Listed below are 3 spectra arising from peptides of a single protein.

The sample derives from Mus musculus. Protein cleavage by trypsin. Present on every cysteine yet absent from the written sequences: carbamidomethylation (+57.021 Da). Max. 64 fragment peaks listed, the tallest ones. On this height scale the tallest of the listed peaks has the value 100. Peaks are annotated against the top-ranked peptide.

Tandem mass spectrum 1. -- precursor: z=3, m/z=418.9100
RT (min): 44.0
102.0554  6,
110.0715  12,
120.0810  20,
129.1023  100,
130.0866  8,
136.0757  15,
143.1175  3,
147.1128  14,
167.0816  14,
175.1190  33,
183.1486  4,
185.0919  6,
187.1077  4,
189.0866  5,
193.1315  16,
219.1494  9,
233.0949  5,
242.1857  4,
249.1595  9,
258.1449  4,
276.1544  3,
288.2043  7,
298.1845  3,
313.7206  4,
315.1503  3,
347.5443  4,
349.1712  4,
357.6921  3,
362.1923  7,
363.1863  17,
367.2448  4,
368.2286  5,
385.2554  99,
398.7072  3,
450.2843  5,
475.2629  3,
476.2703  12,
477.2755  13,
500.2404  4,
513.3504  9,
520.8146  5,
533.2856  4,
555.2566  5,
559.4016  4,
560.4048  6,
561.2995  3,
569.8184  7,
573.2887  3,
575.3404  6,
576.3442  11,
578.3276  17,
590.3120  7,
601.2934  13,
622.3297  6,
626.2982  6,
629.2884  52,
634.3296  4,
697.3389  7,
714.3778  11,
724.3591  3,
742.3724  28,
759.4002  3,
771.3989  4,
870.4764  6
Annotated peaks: 102.0554 -> immonium E, 175.1190 -> y1, 187.1077 -> a2, 193.1315 -> y3 2+, 242.1857 -> internal LK, 288.2043 -> y2, 313.7206 -> y5 2+, 315.1503 -> b5 2+, 347.5443 -> y8 3+, 367.2448 -> y3-H2O, 368.2286 -> y3-NH3, 385.2554 -> y3, 475.2629 -> b8-H2O 2+, 513.3504 -> y4, 520.8146 -> y8 2+, 569.8184 -> y9-NH3 2+, 578.3276 -> y9 2+, 601.2934 -> a5, 629.2884 -> b5, 714.3778 -> a6, 724.3591 -> b6-H2O, 742.3724 -> b6
Match: VDREELKPIR
Estimated confidence: 99%
Runners-up: none found

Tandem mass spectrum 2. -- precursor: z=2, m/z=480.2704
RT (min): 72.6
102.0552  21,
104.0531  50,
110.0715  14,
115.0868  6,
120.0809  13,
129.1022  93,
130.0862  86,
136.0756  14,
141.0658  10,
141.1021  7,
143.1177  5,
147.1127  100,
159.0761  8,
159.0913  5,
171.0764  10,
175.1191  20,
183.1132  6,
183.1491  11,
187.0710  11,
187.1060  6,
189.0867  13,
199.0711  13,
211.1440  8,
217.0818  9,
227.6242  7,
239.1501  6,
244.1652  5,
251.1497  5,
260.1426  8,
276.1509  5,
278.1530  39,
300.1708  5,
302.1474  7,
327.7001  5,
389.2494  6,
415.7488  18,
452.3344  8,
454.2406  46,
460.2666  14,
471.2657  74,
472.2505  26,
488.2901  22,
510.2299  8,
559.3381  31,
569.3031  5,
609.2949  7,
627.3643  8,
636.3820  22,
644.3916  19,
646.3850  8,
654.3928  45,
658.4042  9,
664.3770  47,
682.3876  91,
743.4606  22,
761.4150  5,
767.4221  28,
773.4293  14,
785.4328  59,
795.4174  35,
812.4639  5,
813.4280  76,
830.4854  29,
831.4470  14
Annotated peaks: 102.0552 -> a1, 104.0531 -> immonium M, 129.1022 -> y1-H2O, 130.0862 -> y1-NH3, 147.1127 -> y1, 183.1491 -> internal PL-CO, 187.1060 -> internal SV, 189.0867 -> a2, 199.0711 -> b2-H2O, 211.1440 -> internal PL, 217.0818 -> b2, 227.6242 -> b4-H2O 2+, 260.1426 -> y2-H2O, 276.1509 -> b5-H2O 2+, 278.1530 -> y2, 415.7488 -> y7 2+, 454.2406 -> b4-H2O, 471.2657 -> precursor-H2O 2+, 472.2505 -> b4, 488.2901 -> y4, 569.3031 -> b5, 627.3643 -> y5-NH3, 644.3916 -> y5, 654.3928 -> a6, 664.3770 -> b6-H2O, 682.3876 -> b6, 743.4606 -> y6, 785.4328 -> a7, 795.4174 -> b7-H2O, 813.4280 -> b7, 830.4854 -> y7
Match: ESVRPLMK
Estimated confidence: 99%
Runners-up: none found

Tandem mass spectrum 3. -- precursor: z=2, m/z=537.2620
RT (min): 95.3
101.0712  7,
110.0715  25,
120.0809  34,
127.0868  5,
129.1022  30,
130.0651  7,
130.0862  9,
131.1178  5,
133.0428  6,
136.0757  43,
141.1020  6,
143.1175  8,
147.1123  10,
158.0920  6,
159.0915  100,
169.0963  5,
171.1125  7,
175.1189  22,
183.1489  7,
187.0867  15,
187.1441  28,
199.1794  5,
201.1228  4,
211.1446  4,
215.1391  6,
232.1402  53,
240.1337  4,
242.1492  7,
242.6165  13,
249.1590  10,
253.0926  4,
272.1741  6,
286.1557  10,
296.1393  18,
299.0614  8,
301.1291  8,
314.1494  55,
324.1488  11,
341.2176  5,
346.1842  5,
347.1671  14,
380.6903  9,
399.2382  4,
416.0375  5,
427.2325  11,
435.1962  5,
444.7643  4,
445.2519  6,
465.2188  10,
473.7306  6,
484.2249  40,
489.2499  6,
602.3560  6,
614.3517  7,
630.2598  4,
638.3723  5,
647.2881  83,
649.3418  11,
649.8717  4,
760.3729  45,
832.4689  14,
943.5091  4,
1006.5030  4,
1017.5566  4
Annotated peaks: 110.0715 -> immonium H, 136.0757 -> immonium Y, 158.0920 -> y1-NH3, 159.0915 -> immonium W, 175.1189 -> y1, 232.1402 -> y2, 242.6165 -> y4 2+, 253.0926 -> internal HD, 286.1557 -> a2, 296.1393 -> b2-H2O, 301.1291 -> internal YH, 314.1494 -> b2, 324.1488 -> y5 2+, 347.1671 -> y3, 380.6903 -> y6 2+, 399.2382 -> a3, 427.2325 -> b3, 465.2188 -> y7-NH3 2+, 473.7306 -> y7 2+, 484.2249 -> y4, 630.2598 -> y5-NH3, 647.2881 -> y5, 760.3729 -> y6
Match: (fo)-VWLYHDGR
Estimated confidence: 85%
Runners-up: none found

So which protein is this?
Carnitine O-palmitoyltransferase 1, liver isoform (Cpt1a, P97742).

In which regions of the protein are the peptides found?
ESVRPLMK (188-195), VDREELKPIR (286-295), VWLYHDGR (345-352).

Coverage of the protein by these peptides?
The peptides include 26 of the 773 residues of the protein (3%).